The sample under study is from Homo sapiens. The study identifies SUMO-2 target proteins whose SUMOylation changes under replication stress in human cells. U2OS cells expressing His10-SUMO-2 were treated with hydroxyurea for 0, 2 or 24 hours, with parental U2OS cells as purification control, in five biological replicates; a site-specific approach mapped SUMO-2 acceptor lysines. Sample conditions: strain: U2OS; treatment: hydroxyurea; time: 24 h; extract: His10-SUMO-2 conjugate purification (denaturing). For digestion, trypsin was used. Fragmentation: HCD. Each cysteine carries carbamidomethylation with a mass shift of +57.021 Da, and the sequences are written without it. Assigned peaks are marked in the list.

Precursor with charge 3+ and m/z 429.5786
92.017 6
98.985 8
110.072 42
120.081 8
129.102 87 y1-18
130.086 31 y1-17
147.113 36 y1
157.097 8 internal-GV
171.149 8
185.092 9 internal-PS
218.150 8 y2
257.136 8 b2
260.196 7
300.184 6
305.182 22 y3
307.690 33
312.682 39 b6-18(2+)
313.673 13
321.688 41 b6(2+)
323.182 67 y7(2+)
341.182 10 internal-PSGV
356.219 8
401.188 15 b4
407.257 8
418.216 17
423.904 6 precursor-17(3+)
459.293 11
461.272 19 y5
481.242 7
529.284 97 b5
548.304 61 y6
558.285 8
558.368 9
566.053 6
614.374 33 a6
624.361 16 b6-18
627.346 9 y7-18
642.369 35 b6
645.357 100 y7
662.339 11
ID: [Carbamyl]-GRSGKLPSGVSAK, confident, 99%
Mass error: +2.9 ppm | Share of listed intensity explained: 78% | Backbone bonds with an ion: 9 of 12 | Taxon: Homo sapiens | Measured neutral mass: 1285.714 Da | Order not shown by the fragments: G1-R2, S3-G4, G9-V10